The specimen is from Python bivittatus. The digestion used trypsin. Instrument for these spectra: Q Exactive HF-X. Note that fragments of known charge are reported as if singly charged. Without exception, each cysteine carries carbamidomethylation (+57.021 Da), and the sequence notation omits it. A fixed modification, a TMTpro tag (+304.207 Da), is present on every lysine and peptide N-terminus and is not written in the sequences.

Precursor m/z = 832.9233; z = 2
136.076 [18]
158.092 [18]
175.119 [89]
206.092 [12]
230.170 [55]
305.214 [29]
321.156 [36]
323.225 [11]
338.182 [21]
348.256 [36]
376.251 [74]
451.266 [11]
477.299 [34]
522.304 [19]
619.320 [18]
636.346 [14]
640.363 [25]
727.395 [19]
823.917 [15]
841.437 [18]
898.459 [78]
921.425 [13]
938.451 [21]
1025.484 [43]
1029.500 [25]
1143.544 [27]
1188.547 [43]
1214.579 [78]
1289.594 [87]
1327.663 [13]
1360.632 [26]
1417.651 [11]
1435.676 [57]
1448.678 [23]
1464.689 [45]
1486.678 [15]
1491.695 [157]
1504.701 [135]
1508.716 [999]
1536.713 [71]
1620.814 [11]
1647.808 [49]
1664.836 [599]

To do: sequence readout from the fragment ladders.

The precursor ion at m/z 832.9233 carries charge 2+, so its neutral mass is 1663.832 Da.

y-ion ladder, read starting at the C-terminus, from H2O plus a proton (19.018):
y1 175.119: +156.101 = R
y2 338.182: +163.063 = Y
y3 451.266: +113.084 = L/I
y4 522.304: +71.038 = A
y5 636.346: +114.042 = N
y(n) 938.451: +302.105 = residues not identified by this step
y(n) 1025.484: +87.033 = S
y(n) 1188.547: +163.063 = Y
y(n) 1289.594: +101.047 = T
Whole peptide (MH+) minus the last y ion: 375.25 = A with the terminal +304.21

The b-ion series, read from the N-terminus, with a start of 1.007 (one proton):
b1 376.251: +375.244 = A with the terminal +304.21
b2 477.299: +101.048 = T
b3 640.363: +163.064 = Y
b4 727.395: +87.032 = S
b5 841.437: +114.042 = N
b6 898.459: +57.022 = G
b7 1029.500: +131.041 = M
b8 1143.544: +114.044 = N
b9 1214.579: +71.035 = A
b10 1327.663: +113.084 = L/I
Remaining mass between the last b ion and MH+ - H2O: 319.17 = a gap that could be R + Y

Matched to ATYSNGMNAIYR, 1663.831 Da calc. The mass differences alone cannot distinguish L from I.

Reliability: firm, 99%
Annotated peaks: 175.119 = y1; 338.182 = y2; 451.266 = y3; 522.304 = y4; 636.346 = y5; 938.451 = y8; 1025.484 = y9; 1188.547 = y10; 1289.594 = y11; 376.251 = b1; 477.299 = b2; 640.363 = b3; 727.395 = b4; 841.437 = b5; 898.459 = b6; 1029.500 = b7; 1143.544 = b8; 1214.579 = b9; 1327.663 = b10; 158.092 = y1-NH3; 321.156 = y2-NH3; 619.320 = y5-NH3; 921.425 = y8-NH3; 348.256 = a1; 823.917 = parent-H2O 2+; 1664.836 = parent; 136.076 = immonium Y; 305.214 = tag ion